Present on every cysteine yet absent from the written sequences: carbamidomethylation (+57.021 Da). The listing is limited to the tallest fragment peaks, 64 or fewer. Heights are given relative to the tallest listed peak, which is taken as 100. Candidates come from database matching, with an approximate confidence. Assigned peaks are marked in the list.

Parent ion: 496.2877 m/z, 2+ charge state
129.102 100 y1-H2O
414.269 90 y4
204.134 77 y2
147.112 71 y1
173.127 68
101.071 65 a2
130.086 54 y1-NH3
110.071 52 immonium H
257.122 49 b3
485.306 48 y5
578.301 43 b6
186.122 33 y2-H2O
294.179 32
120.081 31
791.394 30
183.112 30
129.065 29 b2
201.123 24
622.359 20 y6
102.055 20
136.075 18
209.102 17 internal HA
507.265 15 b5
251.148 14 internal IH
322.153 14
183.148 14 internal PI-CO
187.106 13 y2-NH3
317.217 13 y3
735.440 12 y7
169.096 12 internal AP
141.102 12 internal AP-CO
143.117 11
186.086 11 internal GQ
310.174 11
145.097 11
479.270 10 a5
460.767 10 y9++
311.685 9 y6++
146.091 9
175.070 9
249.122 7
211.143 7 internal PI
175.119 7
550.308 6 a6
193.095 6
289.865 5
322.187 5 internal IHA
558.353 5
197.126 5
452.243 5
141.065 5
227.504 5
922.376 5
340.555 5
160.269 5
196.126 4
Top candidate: AGQIHAPIGK
Estimated probability: 0.99
Modified residues: none; Elemental formula: C44H74N14O12; Precursor mass error: -0.2 ppm; Intensity explained: 70%; Backbone bonds with an ion: 9 of 9; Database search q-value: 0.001

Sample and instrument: Protease used: trypsin. Recorded on Q Exactive. Where isotope peaks gave a fragment's charge, it was converted to its singly charged m/z.